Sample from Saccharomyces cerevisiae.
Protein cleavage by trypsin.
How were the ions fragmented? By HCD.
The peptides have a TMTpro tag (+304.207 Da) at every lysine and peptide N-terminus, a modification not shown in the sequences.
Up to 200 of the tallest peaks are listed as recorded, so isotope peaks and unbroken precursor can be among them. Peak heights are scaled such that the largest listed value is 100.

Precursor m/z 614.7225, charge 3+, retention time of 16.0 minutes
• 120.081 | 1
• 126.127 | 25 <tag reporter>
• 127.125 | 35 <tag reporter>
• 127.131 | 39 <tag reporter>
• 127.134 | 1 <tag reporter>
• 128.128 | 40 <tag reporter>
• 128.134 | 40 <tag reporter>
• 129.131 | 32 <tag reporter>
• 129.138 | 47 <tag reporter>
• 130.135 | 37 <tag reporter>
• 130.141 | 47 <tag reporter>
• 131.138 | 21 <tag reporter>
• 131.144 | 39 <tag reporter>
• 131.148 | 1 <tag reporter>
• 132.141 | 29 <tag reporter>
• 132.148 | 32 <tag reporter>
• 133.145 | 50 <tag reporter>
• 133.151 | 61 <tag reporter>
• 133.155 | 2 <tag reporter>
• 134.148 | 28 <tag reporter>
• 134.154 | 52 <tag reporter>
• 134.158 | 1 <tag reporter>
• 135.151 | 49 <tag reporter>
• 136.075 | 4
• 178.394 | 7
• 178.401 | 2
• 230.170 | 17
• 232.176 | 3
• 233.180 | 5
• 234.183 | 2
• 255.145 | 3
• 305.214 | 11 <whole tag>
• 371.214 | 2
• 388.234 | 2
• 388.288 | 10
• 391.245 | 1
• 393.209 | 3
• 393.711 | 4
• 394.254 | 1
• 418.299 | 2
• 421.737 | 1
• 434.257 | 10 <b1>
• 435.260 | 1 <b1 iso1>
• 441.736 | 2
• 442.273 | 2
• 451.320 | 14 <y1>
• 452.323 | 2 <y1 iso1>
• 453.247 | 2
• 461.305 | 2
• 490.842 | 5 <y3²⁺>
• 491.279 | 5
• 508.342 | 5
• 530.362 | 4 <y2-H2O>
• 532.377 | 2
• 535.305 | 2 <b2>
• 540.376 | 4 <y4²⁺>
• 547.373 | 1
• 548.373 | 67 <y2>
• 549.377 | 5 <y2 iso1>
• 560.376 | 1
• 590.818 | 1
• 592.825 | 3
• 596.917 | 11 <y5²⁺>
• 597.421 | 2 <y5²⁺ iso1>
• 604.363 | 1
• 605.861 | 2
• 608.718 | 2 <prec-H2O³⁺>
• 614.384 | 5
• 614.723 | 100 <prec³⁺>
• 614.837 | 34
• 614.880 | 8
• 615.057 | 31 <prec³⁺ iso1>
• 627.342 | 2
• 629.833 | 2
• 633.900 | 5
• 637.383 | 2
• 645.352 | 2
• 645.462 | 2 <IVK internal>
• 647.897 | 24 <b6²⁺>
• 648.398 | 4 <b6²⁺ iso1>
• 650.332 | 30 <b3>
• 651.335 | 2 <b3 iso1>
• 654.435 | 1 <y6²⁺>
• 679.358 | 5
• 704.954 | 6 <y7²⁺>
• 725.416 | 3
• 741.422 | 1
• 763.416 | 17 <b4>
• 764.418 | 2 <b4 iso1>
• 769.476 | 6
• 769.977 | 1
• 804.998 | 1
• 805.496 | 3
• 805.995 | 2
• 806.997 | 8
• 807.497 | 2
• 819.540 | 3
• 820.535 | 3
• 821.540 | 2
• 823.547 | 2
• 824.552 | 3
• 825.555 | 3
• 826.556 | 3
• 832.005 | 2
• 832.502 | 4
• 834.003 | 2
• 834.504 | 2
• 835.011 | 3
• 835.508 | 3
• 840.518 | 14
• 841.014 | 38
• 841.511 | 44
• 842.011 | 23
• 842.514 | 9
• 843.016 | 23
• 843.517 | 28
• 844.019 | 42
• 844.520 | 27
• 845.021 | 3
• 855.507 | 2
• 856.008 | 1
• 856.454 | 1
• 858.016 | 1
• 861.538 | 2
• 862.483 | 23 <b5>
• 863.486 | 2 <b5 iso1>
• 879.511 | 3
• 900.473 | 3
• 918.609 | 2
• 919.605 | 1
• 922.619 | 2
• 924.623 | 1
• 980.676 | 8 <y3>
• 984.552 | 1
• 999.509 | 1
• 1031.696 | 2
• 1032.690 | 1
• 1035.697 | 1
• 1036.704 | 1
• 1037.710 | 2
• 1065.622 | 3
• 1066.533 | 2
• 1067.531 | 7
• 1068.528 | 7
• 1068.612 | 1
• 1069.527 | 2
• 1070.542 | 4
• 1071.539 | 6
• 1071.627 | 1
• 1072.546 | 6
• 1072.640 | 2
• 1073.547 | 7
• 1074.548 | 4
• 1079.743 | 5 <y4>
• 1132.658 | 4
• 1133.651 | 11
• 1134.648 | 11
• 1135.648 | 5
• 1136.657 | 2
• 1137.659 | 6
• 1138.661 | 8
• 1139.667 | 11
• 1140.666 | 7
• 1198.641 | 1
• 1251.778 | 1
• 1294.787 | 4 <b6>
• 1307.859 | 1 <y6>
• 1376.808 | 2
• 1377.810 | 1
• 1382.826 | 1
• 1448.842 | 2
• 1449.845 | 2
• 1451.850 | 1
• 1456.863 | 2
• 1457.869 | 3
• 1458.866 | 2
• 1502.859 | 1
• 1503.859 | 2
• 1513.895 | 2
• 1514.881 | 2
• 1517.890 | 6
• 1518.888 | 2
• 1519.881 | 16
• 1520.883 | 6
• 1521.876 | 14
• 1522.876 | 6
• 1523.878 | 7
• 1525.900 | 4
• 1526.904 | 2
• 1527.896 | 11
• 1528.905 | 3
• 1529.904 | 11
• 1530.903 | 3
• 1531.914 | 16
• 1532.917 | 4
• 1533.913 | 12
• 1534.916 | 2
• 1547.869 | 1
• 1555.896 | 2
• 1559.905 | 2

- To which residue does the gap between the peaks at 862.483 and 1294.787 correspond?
  The gap equals 432.304 and corresponds to lysine (K) with a TMTpro tag, which has a residue mass of 432.302.

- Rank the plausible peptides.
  {"ETDIVKPK": 0.99}

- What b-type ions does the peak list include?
  b1, b2, b3, b4, b5 and b6.

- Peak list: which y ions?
  y1, y2, y3, y4, y5, y6 and y7.

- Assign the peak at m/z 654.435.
  m/z 654.435, ion y6²⁺, the last 6 residues (DIVKPK), charge 2+.